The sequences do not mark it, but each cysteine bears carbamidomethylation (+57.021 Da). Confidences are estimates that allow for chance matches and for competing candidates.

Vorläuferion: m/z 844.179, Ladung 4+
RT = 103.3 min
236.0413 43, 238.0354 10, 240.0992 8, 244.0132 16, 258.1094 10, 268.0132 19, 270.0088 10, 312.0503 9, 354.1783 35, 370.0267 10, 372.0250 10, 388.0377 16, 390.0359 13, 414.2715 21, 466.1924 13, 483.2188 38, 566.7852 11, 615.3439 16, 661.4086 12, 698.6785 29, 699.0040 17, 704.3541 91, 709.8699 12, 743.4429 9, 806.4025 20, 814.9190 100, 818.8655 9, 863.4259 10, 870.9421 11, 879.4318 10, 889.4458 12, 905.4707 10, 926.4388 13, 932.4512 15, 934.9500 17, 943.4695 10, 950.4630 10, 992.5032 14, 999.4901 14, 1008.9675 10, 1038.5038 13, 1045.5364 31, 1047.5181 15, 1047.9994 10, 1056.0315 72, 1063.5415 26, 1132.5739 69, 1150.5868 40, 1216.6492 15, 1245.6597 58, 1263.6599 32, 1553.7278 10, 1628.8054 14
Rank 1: SLPLHIEDSASLPQQEPNSNSSGEIKSNPLGK
Conf.: 0.90
Close rivals: n/a
Modifications: none
Calculated monoisotopic mass: 3372.6797 Da
Matched intensity: 69%
Bonds covered: 13 of 31
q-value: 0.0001
Organism: Arabidopsis thaliana
Measured neutral mass: 3372.687 Da
Residues the ladder does not order: S1-I6, E7-D8, P13-Q14, P17-N20, S21-I25, S27-N28, P29-K32
Ion assignments: 414.2715 (y4), 615.3439 (y6), 743.4429 (y7), 1216.6492 (y12), 1628.8054 (y16), 814.9190 (y16^2+), 879.4318 (y17^2+), 943.4695 (y18^2+), 1056.0315 (y20^2+), 704.3541 (y20^3+), 661.4086 (b6), 905.4707 (b8), 992.5032 (b9), 1063.5415 (b10), 1150.5868 (b11), 1263.6599 (b12), 806.4025 (y16-NH3^2+), 934.9500 (y18-NH3^2+), 1047.5181 (y20-NH3^2+), 1045.5364 (b10-H2O), 1132.5739 (b11-H2O), 566.7852 (b11-H2O^2+), 1245.6597 (b12-H2O), 240.0992 (int QE-H2O), 258.1094 (int QE), 354.1783 (int PQQ), 483.2188 (int PQQE)

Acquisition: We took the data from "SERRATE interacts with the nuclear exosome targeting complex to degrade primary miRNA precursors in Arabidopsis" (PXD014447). The sample derives from Arabidopsis thaliana. Co-immunoprecipitation with tagged NEXT complex subunits (ZCCHC8A, ZCCHC8B, RBM7) and SERRATE from Arabidopsis flowers was used to identify interaction partners, compared with control IPs in wild-type Col-0. The study tests whether SERRATE recruits the nuclear exosome targeting complex to degrade primary miRNA precursors. The proteins were cleaved with trypsin. The peptides were measured on Q Exactive.